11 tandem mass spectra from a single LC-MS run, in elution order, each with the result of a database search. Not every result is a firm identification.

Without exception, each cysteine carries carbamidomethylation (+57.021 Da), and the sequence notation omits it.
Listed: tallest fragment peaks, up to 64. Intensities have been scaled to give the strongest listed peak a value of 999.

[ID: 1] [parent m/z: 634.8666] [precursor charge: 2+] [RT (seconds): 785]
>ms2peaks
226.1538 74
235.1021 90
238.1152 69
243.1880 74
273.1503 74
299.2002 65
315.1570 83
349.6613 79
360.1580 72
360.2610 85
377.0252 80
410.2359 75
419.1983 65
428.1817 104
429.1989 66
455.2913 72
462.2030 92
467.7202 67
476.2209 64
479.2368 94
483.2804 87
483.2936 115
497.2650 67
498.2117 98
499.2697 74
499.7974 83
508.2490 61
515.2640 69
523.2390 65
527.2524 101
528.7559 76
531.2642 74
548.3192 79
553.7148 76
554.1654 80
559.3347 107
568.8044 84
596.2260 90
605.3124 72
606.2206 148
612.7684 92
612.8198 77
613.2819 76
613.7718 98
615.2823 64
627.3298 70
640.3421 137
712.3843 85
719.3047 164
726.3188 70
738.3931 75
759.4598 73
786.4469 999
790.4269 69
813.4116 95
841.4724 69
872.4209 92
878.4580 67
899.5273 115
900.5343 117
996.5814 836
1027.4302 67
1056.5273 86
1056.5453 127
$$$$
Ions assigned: {"y7": 786.4469, "y8": 899.5273, "y9": 996.5814, "b3": 273.1503, "b5": 483.2936, "a5": 455.2913, "PACVVL internal": 640.3421, "y8 M+1": 900.5343}
Proposed peptide: SGKPIPACVVLK - tentative, 45% / none of these - tentative, 55%

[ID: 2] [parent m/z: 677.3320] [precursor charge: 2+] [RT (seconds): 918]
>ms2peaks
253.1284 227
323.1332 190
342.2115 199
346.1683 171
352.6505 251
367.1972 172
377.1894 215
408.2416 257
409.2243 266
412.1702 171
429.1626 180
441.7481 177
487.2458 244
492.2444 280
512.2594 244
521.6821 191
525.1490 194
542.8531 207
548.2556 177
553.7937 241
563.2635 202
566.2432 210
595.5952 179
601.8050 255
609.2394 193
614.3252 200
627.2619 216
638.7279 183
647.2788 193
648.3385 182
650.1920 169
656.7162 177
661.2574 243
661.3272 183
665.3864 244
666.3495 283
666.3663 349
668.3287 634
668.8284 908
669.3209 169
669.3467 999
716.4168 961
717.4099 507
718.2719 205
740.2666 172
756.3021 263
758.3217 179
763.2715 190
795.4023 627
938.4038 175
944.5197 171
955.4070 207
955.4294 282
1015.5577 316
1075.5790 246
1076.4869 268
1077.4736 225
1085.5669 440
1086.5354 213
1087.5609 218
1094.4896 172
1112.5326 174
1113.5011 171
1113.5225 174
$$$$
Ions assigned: {"y3": 409.2243, "y6": 666.3663, "y7": 795.4023, "y10": 1112.5326, "y10-NH3^2+": 548.2556, "prec-H2O^2+": 668.3287, "prec-NH3^2+": 668.8284}
Proposed peptide: QITDTEGISHPR - doubtful, 35% / none of these - leaning, 65%

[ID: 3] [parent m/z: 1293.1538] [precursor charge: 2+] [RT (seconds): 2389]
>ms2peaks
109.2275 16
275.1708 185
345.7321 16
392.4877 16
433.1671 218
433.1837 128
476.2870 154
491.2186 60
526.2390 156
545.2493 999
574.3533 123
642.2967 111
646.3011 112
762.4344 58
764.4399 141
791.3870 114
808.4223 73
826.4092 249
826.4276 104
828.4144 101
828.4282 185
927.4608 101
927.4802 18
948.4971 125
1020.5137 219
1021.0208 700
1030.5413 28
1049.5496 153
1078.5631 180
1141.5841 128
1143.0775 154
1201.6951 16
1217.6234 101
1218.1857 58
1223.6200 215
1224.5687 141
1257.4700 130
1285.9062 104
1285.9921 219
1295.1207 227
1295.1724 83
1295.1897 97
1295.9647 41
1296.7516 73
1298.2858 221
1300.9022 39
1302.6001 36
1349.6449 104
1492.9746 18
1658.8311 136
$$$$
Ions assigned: {"y2": 275.1708, "y5": 574.3533, "y7": 762.4344, "y9": 948.4971, "y10": 1049.5496, "y12": 1217.6234, "y16": 1658.8311, "y20^2+": 1021.0208, "y22^2+": 1141.5841, "b5": 545.2493, "b6": 642.2967, "b8": 826.4276, "b9": 927.4802, "b8-H2O": 808.4223}
Proposed peptide: DSTQIPAITPQ(deam)SQPATADSTVTVQK - tentative, 40% / DSTQIPAITPQSQ(deam)PATADSTVTVQK - doubtful, 30% / DSTQIPAITPQSQPATADSTVTVQK selected as M+1 - doubtful, 20%

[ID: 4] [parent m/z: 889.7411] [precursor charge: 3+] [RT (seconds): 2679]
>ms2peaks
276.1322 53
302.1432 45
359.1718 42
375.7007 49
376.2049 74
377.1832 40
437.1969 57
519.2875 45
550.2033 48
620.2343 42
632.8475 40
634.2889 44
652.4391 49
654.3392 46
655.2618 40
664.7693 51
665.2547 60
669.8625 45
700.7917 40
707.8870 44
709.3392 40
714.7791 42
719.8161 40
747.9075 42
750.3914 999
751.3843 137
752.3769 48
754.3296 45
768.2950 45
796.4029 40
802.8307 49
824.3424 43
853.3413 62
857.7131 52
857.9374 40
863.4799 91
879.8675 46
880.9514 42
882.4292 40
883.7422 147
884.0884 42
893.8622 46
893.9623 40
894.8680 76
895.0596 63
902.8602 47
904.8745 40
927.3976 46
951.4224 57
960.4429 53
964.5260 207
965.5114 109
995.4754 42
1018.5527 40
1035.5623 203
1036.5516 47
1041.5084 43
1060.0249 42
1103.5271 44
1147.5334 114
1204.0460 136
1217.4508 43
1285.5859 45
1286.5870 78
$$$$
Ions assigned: {"y6": 750.3914, "y6^2+": 375.7007, "y7": 863.4799, "y8": 964.5260, "y9": 1035.5623, "y12^2+": 669.8625, "y21^2+": 1204.0460, "y22^2+": 1285.5859, "b11^2+": 665.2547, "b16-H2O^2+": 893.8622, "prec-H2O^3+": 883.7422, "GFA internal": 276.1322}
Proposed peptide: PYDSSEDDKEYVGFATLPNQVHR - fairly confident, 90%
Elemental formula: C117H171N31O41; Error: -8.8 ppm; Cleavages seen: 7 of 22

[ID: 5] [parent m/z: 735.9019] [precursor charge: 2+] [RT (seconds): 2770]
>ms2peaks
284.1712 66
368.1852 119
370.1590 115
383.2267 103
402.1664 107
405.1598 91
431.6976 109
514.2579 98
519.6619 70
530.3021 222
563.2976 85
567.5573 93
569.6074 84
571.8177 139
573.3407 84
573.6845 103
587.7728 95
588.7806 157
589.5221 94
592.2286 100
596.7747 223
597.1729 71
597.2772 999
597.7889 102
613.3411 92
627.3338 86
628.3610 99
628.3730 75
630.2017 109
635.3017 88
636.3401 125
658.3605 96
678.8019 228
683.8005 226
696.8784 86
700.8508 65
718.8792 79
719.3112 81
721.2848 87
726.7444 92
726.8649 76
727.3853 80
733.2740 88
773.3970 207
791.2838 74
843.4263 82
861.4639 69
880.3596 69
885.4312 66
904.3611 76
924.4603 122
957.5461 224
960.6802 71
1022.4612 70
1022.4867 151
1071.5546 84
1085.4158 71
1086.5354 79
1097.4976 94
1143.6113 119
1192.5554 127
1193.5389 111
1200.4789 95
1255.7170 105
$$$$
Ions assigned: {"y2": 284.1712, "y4": 530.3021, "y8": 957.5461, "y10^2+": 571.8177, "y11": 1255.7170, "y11^2+": 628.3610, "b5": 514.2579, "y10-NH3^2+": 563.2976, "b9-NH3": 924.4603, "b10-NH3": 1071.5546, "prec-NH3^2+": 727.3853}
Proposed peptide: SQLGQTNLVFVHK - leaning, 65% / none of these - doubtful, 35%

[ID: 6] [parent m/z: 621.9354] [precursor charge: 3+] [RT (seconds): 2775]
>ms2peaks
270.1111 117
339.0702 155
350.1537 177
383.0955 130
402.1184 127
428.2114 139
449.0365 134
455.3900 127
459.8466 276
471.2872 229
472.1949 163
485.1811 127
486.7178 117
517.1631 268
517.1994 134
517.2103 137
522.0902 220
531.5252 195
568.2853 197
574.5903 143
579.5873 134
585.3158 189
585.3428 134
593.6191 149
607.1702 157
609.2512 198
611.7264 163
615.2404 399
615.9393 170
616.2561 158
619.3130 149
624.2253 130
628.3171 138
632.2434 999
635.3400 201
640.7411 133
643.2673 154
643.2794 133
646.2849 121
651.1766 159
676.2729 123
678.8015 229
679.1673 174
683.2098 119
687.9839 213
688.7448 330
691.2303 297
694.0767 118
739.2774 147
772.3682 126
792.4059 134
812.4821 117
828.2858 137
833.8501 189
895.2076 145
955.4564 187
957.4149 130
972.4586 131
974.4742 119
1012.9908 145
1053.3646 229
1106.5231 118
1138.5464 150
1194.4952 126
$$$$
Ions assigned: no ion series assigned
Proposed peptide: not identified

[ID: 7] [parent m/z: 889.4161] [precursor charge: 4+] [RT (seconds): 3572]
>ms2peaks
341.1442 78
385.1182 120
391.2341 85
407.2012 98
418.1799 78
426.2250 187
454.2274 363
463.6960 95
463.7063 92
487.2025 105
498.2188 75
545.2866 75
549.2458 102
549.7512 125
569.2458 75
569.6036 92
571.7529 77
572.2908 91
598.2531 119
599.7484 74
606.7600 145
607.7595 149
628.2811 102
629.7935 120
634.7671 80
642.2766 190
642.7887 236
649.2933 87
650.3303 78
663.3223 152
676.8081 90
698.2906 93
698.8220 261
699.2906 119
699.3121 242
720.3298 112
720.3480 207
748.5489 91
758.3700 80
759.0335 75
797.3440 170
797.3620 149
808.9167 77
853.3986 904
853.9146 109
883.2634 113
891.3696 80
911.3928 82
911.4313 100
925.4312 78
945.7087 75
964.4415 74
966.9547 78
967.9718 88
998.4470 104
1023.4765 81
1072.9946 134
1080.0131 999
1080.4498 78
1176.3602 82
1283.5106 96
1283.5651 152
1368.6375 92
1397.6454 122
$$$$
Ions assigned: {"y8": 964.4415, "y11^2+": 649.2933, "y15^2+": 853.3986, "y17^2+": 966.9547, "y19^2+": 1080.0131, "y19^3+": 720.3480, "b4": 498.2188, "b5": 569.2458, "b6": 698.2906, "b7": 797.3620, "b8^2+": 463.7063, "b9^2+": 549.2458, "b10^2+": 606.7600, "b11": 1283.5651, "b11^2+": 642.2766, "b12^2+": 698.8220, "b16^2+": 925.4312, "b9-NH3": 1080.4498, "b10-NH3^2+": 598.2531, "PEN internal": 341.1442, "IPEN internal": 454.2274, "b9^2+ M+1": 549.7512}
Proposed peptide: SHCIAEVEK(carb)DAIPENLPPLTADFAEDKDVCK - doubtful, 35% / none of these - leaning, 65%

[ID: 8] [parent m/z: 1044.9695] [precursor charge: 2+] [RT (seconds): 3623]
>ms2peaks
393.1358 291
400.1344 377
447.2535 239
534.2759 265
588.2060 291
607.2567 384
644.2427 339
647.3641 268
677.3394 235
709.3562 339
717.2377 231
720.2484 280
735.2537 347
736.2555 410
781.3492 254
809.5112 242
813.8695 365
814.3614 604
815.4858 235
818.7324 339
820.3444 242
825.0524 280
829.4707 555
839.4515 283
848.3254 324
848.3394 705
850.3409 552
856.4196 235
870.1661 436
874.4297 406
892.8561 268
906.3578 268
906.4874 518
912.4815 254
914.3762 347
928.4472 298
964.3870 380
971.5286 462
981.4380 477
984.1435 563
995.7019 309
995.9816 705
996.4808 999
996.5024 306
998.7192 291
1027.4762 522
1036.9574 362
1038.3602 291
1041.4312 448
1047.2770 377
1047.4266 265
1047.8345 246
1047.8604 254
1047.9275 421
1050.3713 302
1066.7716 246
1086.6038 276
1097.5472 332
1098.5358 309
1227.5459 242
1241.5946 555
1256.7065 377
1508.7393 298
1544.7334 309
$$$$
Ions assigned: {"y4": 447.2535, "y6": 647.3641, "y7": 814.3614, "y10": 1097.5472, "y12": 1241.5946, "b7": 735.2537, "b8": 848.3394, "y8-H3PO4": 829.4707, "y11-H3PO4": 1086.6038, "y13-H3PO4": 1256.7065, "y15-NH3^2+": 813.8695, "b6-H2O": 588.2060, "b7-H2O": 717.2377, "a8": 820.3444, "prec-H3PO4^2+": 995.9816, "prec-H3PO4^2+ M+1": 996.4808}
Proposed peptide: AGDTTCEIGSGILS(ph)LSNVSK - fairly confident, 90%
Elemental formula: C82H142N23O36PS; Error: -9.7 ppm; Cleavages seen: 6 of 19

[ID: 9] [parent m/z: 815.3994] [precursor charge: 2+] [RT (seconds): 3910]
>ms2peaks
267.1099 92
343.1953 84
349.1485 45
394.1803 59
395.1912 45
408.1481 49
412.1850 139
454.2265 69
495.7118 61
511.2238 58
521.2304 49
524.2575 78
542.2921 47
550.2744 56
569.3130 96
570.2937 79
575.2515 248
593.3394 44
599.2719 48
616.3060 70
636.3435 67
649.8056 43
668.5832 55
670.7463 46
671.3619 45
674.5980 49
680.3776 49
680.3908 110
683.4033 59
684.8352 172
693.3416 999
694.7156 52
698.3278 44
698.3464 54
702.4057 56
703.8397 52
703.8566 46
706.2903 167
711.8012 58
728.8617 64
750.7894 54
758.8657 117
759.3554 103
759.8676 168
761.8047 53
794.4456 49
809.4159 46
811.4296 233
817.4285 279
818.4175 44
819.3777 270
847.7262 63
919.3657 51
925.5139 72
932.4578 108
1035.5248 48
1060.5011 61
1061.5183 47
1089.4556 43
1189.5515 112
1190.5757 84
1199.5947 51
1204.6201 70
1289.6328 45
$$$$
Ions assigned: {"y3": 412.1850, "y4": 575.2515, "y5": 706.2903, "y6": 819.3777, "y7": 932.4578, "y9": 1189.5515, "y11^2+": 693.3416, "y12^2+": 758.8657, "b5": 570.2937, "b6": 698.3464, "b7": 811.4296, "y2-NH3": 267.1099, "y3-H2O": 394.1803, "y11-NH3^2+": 684.8352, "a5": 542.2921, "PVEQ internal": 454.2265, "PVEQLL internal": 680.3908}
Proposed peptide: LMPVEQLLMYQQH - confident, 99%
Elemental formula: C73H116N18O20S2; Error: -13.0 ppm; Cleavages seen: 9 of 12

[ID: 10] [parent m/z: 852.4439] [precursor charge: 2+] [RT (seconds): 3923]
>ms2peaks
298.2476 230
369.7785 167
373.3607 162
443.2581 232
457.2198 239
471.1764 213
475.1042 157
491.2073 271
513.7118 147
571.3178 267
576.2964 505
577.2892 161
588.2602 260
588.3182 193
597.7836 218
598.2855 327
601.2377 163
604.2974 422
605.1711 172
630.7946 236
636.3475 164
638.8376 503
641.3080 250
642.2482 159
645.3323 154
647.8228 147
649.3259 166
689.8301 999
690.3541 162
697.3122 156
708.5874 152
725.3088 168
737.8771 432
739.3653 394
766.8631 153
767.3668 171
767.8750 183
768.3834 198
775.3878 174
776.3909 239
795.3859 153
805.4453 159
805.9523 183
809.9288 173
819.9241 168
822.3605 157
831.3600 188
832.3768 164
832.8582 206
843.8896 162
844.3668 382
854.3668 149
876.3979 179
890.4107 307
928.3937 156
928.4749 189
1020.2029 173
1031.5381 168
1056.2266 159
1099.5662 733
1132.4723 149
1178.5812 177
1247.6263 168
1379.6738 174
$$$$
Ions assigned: {"y7": 775.3878, "y8": 890.4107}
Proposed peptide: STVSVKVLDTPAACQK - tentative, 50% / none of these - tentative, 50%

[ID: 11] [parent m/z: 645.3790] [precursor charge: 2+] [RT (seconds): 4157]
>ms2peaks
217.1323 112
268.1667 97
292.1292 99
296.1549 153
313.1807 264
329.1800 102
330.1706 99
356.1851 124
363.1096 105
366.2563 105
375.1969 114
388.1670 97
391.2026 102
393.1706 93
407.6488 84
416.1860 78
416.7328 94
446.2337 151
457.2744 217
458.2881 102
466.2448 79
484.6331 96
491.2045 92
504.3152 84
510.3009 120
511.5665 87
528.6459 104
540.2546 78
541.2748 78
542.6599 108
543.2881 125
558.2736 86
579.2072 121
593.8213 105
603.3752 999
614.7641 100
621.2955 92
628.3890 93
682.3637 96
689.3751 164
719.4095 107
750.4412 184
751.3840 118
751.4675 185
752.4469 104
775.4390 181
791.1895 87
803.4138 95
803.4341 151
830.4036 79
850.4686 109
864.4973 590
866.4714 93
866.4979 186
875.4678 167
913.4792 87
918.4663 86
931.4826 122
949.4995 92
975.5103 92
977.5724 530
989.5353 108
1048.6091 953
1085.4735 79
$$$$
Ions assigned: {"y5": 603.3752, "y6": 750.4412, "y7": 864.4973, "y8": 977.5724, "y9": 1048.6091, "b3": 313.1807, "b8": 931.4826, "b3-NH3": 296.1549, "b8-H2O": 913.4792, "INF internal": 375.1969, "AINF internal": 446.2337, "PFLV internal": 457.2744}
Proposed peptide: LQAINFPFLVK - confident, 99%
Elemental formula: C64H100N14O14; Error: -8.4 ppm; Cleavages seen: 6 of 10

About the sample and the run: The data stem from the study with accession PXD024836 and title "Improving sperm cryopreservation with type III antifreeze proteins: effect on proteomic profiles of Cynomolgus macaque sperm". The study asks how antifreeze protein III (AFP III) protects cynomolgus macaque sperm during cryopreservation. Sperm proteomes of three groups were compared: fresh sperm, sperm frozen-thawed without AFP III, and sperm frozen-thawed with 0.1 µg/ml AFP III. Sample conditions: organism: Macaca fascicularis; material: sperm. Proteins were proteolysed with trypsin. The instrument was timsTOF Pro.